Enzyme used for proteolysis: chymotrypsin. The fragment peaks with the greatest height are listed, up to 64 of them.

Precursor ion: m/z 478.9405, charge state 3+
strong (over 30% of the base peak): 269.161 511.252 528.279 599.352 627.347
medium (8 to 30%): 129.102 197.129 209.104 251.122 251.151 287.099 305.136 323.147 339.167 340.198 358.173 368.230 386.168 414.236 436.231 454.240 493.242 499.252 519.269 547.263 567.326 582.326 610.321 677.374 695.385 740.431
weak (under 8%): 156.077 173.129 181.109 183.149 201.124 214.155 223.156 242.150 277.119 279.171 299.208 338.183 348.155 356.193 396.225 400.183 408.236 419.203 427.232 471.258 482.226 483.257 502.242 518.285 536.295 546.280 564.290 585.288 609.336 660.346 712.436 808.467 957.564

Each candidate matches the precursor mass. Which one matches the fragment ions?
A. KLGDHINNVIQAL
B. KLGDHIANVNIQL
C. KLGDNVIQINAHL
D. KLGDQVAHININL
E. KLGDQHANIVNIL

Answer: C (KLGDNVIQINAHL). b and y ions matched in the spectrum: 2 for A, 2 for B, 11 for C, 2 for D and 2 for E.

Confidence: 0.99
Fragment annotation: 181.109 is int AH-CO; 209.104 is int AH; 214.155 is int IQ-CO; 242.150 is int IQ; 251.151 is y2-H2O; 269.161 is y2; 287.099 is int GDN; 299.208 is b3; 323.147 is int NAH; 340.198 is y3; 356.193 is int QIN; 386.168 is int GDNV; 396.225 is b4-H2O; 400.183 is int LGDN; 414.236 is b4; 427.232 is int QINA; 436.231 is y4-H2O; 454.240 is y4; 511.252 is b5-NH3; 528.279 is b5; 567.326 is y5; 599.352 is a6; 609.336 is b6-H2O; 610.321 is b6-NH3; 627.347 is b6; 695.385 is y6; 712.436 is a7; 740.431 is b7; 808.467 is y7